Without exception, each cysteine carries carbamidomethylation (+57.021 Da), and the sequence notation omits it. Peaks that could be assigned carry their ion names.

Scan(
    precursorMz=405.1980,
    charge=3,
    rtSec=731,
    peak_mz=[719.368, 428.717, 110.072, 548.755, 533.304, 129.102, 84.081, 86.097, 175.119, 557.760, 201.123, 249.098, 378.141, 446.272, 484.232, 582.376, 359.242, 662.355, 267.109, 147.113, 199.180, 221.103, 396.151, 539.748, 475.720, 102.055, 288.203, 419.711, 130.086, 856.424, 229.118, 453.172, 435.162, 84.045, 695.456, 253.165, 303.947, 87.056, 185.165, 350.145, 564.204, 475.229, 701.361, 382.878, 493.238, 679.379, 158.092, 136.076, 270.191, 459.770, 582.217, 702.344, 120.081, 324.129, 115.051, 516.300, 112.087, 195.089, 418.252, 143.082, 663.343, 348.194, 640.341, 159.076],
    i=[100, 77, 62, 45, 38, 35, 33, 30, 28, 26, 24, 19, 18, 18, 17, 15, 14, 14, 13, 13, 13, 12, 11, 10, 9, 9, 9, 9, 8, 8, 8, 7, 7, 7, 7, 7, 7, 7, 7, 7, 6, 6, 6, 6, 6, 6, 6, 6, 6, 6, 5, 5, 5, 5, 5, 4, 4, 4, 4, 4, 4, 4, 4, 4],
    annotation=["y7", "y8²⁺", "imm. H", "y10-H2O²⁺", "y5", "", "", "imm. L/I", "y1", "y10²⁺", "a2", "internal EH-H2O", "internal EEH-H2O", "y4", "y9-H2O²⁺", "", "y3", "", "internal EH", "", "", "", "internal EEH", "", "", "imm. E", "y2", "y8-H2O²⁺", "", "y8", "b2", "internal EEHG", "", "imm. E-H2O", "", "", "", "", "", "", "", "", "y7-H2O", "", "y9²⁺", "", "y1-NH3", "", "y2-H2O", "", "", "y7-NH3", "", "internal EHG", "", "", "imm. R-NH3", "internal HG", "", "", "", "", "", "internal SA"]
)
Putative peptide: VEEHGESSALR
Conf.: near certain
Calculated mass: 1212.5735 Da | Precursor mass error: -1.1 ppm | Explained intensity: 69% | Cleavages seen: 9 of 10 | Taxon: Mus musculus | Precursor neutral mass: 1212.572 Da | Stretches of unproven order: G5-E6

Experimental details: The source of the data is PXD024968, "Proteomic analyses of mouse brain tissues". Sample from Mus musculus. Tissue proteins run briefly into an SDS-PAGE gel, single band excised, trypsin digested; label-free shotgun LC-MS/MS on a Q Exactive HF; Mascot search against mouse SwissProt. Proteins were cut into peptides with trypsin. The fragmentation method was HCD, and the measurements were made on Q Exactive HF.